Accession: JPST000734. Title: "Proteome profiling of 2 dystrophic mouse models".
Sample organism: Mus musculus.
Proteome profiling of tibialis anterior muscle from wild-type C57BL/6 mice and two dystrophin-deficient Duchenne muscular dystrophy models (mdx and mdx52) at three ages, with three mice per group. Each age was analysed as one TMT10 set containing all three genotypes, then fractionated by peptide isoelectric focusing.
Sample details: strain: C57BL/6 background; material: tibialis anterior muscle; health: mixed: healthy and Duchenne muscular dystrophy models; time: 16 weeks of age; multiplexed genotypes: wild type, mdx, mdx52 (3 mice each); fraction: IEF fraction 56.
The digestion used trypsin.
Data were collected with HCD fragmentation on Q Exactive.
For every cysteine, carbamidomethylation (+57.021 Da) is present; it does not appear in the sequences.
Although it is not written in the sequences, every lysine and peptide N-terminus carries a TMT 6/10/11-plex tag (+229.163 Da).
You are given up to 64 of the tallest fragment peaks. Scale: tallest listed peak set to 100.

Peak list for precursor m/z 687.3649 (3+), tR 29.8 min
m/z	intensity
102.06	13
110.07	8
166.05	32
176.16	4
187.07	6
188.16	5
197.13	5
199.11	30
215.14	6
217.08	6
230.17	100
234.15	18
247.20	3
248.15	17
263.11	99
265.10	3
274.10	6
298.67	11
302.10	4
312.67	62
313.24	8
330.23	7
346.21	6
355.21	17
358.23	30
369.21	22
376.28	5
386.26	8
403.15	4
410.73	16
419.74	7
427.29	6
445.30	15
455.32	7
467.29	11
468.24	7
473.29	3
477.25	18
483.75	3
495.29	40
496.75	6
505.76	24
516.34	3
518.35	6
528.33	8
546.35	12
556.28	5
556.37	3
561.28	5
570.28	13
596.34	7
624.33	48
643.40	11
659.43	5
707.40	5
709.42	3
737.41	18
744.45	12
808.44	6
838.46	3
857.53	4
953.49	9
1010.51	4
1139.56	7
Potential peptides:
1. QHEITDGEITSKPM[Oxidation] (secure)
Modified residues: oxidation on M14
Molecular formula: C82[13C]8H148N20[15N]2O30S
Error: +3.3 ppm
Matched intensity: 88%
Cleavages seen: 12 of 13
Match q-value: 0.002
Source protein: Sarcalumenin (Srl, Q7TQ48)
Position in protein: 81-94
Organism: Mus musculus
Neutral mass: 2059.073 Da
Interpreted peaks: 102.06 -> immonium E; 110.07 -> immonium H; 166.05 -> y1; 187.07 -> internal GE; 197.13 -> internal IT-18; 199.11 -> y2-64; 215.14 -> internal IT; 217.08 -> internal TD; 230.17 -> cleaved tag; 248.15 -> b2^2; 263.11 -> y2; 274.10 -> internal TDG; 302.10 -> internal DGE; 312.67 -> b3^2; 330.23 -> a1; 358.23 -> b1; 369.21 -> b4^2; 403.15 -> internal TDGE; 410.73 -> b5-18^2; 419.74 -> b5^2; 427.29 -> internal SK-18; 445.30 -> internal SK; 455.32 -> internal KP; 467.29 -> a2; 468.24 -> b6-18^2; 477.25 -> b6^2; 495.29 -> b2; 496.75 -> b7-18^2; 505.76 -> b7^2; 528.33 -> internal TSK-18; 546.35 -> internal TSK; 556.37 -> y3-64; 561.28 -> b8-18^2; 570.28 -> b8^2; 596.34 -> a3; 624.33 -> b3; 643.40 -> y4-64; 659.43 -> internal ITSK; 707.40 -> y4; 709.42 -> a4; 737.41 -> b4; 744.45 -> y5-64; 808.44 -> y5; 838.46 -> b5; 857.53 -> y6-64; 953.49 -> b6; 1010.51 -> b7; 1139.56 -> b8